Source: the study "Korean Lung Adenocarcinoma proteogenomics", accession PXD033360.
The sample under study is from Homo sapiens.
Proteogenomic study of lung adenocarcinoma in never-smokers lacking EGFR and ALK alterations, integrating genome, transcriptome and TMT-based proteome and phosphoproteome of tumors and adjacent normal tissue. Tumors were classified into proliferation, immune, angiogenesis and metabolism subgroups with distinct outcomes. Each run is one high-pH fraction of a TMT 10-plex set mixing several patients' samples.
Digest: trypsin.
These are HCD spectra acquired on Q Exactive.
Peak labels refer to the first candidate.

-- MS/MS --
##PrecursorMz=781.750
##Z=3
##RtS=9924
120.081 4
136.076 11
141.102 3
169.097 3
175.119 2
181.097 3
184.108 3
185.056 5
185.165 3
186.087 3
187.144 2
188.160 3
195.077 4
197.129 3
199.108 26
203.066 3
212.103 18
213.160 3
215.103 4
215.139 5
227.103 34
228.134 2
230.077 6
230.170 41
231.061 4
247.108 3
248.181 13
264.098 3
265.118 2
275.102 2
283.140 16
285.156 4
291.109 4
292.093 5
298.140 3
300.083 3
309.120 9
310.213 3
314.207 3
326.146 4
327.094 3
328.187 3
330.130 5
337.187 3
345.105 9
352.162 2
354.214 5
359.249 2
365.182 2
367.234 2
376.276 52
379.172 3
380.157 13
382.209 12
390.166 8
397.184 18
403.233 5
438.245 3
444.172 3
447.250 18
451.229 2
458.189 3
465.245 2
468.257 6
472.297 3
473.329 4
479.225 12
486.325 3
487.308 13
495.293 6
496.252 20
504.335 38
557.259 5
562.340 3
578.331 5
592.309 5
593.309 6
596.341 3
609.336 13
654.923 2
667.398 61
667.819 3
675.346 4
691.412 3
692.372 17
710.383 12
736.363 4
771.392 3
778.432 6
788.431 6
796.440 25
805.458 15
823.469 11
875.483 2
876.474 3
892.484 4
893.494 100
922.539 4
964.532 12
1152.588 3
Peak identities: 893.49 -> y5 | 667.40 -> y3 | 376.28 -> y1 | 230.17 -> intact tag | 504.34 -> y2 | 227.10 -> internal PE | 199.11 -> internal PE-CO | 796.44 -> y4 | 496.25 -> b5 | 212.10 -> b2 | 447.25 -> y5(2+) | 397.18 -> b4 | 692.37 -> b7-H2O | 283.14 -> internal PNA | 805.46 -> b8-H2O | 380.16 -> b4-NH3 | 487.31 -> y2-NH3 | 609.34 -> b6 | 479.23 -> b5-NH3 | 964.53 -> y6 | 710.38 -> b7 | 382.21 -> internal PNAV | 823.47 -> b8 | 136.08 -> imm. Y | 345.11 -> internal DDN | 309.12 -> b3-NH3 | 390.17 -> internal PEY | 778.43 -> y4-H2O | 495.29 -> internal PNAVL | 230.08 -> internal DN | 468.26 -> a5 | 215.14 -> internal LT | 592.31 -> b6-NH3 | 330.13 -> internal VDD | 326.15 -> b3 | 195.08 -> b2-NH3 | 231.06 -> internal DD | 922.54 -> b9 | 215.10 -> internal VD | 285.16 -> internal NAV | 314.21 -> internal VLT | 185.17 -> internal VL-CO | 169.10 -> internal AP | 444.17 -> internal VDDN | 596.34 -> internal PNAVLT | 298.14 -> internal APE | 184.11 -> a2 | 186.09 -> internal NA | 203.07 -> internal DD-CO | 141.10 -> internal AP-CO | 379.17 -> b4-H2O | 438.25 -> y5-H2O(2+) | 1152.59 -> b11 | 486.33 -> y2-H2O | 876.47 -> y5-NH3 | 213.16 -> internal VL | 328.19 -> internal LVD | 458.19 -> internal DDNL | 197.13 -> internal LT-H2O | 187.14 -> internal LT-CO | 875.48 -> y5-H2O | 228.13 -> internal NL | 359.25 -> y1-NH3
Leading candidate: NPNAVLTLVDDNLAPEYQK[+229.1629]
Estimated probability: 0.99
Modified residues: a TMT 6/10/11-plex tag on K19
Molecular formula: C101[13C]4H168N25[15N]O34
Intensity explained: 85%
Backbone bonds with an ion: 15 of 18
From protein: Ras GTPase-activating-like protein IQGAP2 (IQGAP2, Q13576)